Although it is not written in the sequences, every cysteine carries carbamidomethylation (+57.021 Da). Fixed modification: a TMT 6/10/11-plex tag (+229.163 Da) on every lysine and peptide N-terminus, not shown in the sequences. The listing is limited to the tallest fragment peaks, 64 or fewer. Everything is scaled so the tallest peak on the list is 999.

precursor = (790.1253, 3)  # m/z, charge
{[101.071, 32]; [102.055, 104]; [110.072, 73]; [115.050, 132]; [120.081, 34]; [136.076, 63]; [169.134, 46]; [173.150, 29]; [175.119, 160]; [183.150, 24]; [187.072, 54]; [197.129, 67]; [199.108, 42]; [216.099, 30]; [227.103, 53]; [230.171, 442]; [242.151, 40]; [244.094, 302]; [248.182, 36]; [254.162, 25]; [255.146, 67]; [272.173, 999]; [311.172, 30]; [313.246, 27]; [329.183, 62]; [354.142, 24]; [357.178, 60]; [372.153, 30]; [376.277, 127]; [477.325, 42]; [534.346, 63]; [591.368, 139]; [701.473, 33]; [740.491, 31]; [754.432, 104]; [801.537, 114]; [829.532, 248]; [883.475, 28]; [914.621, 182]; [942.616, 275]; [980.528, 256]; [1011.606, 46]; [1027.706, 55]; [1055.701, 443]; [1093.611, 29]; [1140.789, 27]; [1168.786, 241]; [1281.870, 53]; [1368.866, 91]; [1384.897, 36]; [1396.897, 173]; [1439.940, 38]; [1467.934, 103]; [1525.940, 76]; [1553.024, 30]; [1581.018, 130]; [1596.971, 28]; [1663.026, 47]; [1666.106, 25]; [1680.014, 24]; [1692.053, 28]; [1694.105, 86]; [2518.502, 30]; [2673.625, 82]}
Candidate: KNQILIIDEATANVDPR
P(correct): 0.99
Modified residues: only the fixed ones
Chemical formula: C98[13C]8H180N26[15N]2O32
Monoisotopic mass: 2367.3528 Da
Error: +0.6 ppm
Backbone bonds with an ion: 11 of 16
Precursor neutral mass: 2367.354 Da
Fragment assignments: 175.119 [y1], 272.173 [y2], 701.473 [b2], 829.532 [b3], 942.616 [b4], 1055.701 [b5], 1168.786 [b6], 1281.870 [b7], 1396.897 [b8], 1525.940 [b9], 1596.971 [b10], 254.162 [y2-H2O], 255.146 [y2-NH3], 1680.014 [b11-H2O], 801.537 [a3], 914.621 [a4], 1027.706 [a5], 1140.789 [a6], 242.151 [internal QI], 101.071 [Imm-Q], 102.055 [Imm-E], 230.171 [tag ion]

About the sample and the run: Organism of origin: Homo sapiens. Sample details: strain: iPSC line with NKX2-1 GFP and SFTPC tdTomato reporters; material: iPSC-derived alveolar epithelial type 2 cells; genotype: doxycycline-inducible KRAS G12D in AAVS1; extract: whole proteome; tmt mix: doxycycline vs vehicle. The proteins had been digested by trypsin. Instrument used: Q Exactive HF-X. Where isotope peaks gave a fragment's charge, it was converted to its singly charged m/z.